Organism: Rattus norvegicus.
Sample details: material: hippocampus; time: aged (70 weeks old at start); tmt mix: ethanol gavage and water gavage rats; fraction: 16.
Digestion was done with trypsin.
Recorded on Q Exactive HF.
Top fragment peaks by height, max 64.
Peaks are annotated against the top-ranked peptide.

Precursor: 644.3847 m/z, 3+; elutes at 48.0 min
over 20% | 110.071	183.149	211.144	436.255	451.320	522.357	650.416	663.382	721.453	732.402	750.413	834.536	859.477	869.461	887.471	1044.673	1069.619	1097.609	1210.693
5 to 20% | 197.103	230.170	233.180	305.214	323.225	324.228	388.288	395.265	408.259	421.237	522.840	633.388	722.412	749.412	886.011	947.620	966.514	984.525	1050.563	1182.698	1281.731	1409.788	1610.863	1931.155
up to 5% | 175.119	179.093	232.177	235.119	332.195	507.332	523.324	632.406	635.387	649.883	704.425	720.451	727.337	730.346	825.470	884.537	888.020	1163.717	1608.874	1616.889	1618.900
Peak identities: [(451.320, "y1"), (522.357, "y2"), (650.416, "y3"), (721.453, "y4"), (834.536, "y5"), (947.620, "y6"), (1044.673, "y7"), (522.840, "y7(2+)"), (436.255, "b1"), (663.382, "b3"), (750.413, "b4"), (887.471, "b5"), (984.525, "b6"), (1097.609, "b7"), (1210.693, "b8"), (1281.731, "b9"), (1409.788, "b10"), (632.406, "y3-18"), (633.388, "y3-17"), (704.425, "y4-17"), (732.402, "b4-18"), (869.461, "b5-18"), (966.514, "b6-18"), (408.259, "a1"), (507.332, "a2"), (635.387, "a3"), (859.477, "a5"), (1069.619, "a7"), (1182.698, "a8"), (183.149, "int. PL-28"), (211.144, "int. PL"), (235.119, "int. HP"), (324.228, "int. PLL"), (395.265, "int. PLLA"), (523.324, "int. PLLAQ"), (110.071, "imm. H"), (305.214, "cleaved tag")]
Ranked matches:
1. (tmtpro)-MVQSHPLLAQAK(tmtpro)	very high
Modified residues: a TMTpro tag on the N-terminus and a TMTpro tag on K12 | Formula: C74[13C]14H149N19[15N]4O22S | Precursor mass error: +0.2 ppm | Bonds covered: 10 of 11 | From protein: FRY like transcription coactivator (Fryl, D3ZQY4)